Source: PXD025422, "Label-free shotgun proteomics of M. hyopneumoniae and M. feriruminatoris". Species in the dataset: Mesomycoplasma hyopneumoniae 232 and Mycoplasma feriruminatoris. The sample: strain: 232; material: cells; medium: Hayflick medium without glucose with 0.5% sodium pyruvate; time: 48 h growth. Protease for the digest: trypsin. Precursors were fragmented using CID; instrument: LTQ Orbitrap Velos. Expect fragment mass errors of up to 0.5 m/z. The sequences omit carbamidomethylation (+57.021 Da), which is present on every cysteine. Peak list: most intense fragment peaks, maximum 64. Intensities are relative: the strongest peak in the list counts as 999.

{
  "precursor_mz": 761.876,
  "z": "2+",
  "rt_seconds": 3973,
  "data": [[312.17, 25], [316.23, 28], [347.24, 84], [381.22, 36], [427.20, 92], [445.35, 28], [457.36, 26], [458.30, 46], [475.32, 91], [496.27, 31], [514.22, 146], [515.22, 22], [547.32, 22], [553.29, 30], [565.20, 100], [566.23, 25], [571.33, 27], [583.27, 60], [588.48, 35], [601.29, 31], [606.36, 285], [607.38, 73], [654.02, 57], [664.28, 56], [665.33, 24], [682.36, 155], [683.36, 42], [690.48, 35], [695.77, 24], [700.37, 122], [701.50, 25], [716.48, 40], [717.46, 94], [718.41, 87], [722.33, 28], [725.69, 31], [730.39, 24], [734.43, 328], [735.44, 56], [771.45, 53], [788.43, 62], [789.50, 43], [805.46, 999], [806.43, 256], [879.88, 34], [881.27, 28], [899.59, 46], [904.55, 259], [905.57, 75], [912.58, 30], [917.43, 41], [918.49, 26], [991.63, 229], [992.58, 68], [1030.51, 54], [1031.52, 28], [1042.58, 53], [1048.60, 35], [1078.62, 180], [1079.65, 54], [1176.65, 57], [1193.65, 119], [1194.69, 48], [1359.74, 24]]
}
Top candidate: ESLDSSVAQMQSLK [99%]
PTMs: none
Formula: C62H107N17O25S
Cleavages seen: 10 of 13
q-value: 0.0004
Protein match: Lipoprotein (mhp378, Q600S6)
Taxon: Mesomycoplasma hyopneumoniae
Order not shown by the fragments: E1-S2, S12-K14
Ions assigned: b3-H2O at 312.17 | y3 at 347.24 | b4-H2O at 427.20 | b4 at 445.35 | y4-H2O at 457.36 | y4-NH3 at 458.30 | y4 at 475.32 | y9^2 at 496.27 | b5-H2O at 514.22 | b6-H2O at 601.29 | y5 at 606.36 | y5 M+1 at 607.38 | y12^2 at 654.02 | b7-H2O at 700.37 | b7-H2O M+1 at 701.50 | y6-H2O at 716.48 | y6-NH3 at 717.46 | b7 at 718.41 | y6 at 734.43 | y6 M+1 at 735.44 | b8-H2O at 771.45 | y7-NH3 at 788.43 | y7 at 805.46 | y7 M+1 at 806.43 | b9-H2O at 899.59 | y8 at 904.55 | y8 M+1 at 905.57 | b9 at 917.43 | b9 M+1 at 918.49 | y9 at 991.63 | y9 M+1 at 992.58 | b10-H2O at 1030.51 | b10 at 1048.60 | y10 at 1078.62 | y10 M+1 at 1079.65 | y11 at 1193.65 | y11 M+1 at 1194.69 | b13-NH3 at 1359.74